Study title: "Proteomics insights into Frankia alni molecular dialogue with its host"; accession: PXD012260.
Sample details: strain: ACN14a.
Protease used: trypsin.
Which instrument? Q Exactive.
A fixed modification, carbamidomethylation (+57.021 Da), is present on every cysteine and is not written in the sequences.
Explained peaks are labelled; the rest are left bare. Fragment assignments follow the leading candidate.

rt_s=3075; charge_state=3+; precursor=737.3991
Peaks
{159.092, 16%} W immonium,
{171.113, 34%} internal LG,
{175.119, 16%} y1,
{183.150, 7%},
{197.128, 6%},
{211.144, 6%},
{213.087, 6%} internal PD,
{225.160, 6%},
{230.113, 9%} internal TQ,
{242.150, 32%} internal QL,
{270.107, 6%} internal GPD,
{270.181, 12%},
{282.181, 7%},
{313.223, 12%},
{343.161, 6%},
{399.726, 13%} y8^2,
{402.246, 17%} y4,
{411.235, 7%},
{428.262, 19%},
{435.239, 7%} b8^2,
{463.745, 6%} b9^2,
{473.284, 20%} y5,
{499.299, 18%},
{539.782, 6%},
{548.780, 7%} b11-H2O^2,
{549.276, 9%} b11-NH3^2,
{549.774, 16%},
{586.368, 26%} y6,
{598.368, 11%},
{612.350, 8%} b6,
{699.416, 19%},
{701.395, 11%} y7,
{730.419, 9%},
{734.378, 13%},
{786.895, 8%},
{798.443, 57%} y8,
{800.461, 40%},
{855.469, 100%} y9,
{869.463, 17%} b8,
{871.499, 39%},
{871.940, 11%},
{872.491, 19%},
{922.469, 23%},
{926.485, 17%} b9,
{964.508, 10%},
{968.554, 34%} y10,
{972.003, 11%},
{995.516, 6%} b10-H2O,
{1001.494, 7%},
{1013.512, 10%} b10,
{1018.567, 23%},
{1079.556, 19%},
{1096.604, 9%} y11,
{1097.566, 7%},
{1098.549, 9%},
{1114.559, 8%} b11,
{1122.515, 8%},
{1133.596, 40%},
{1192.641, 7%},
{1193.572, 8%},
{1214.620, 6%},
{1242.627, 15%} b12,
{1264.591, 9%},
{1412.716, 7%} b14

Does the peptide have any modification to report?
No reportable modification.

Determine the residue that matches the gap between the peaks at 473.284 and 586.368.
They sit 113.084 apart, and that matches leucine or isoleucine (L/I) (residue mass 113.084).

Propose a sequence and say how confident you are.
GRPTLSWAGSTQLGPDLAGAVR (probable, 90%)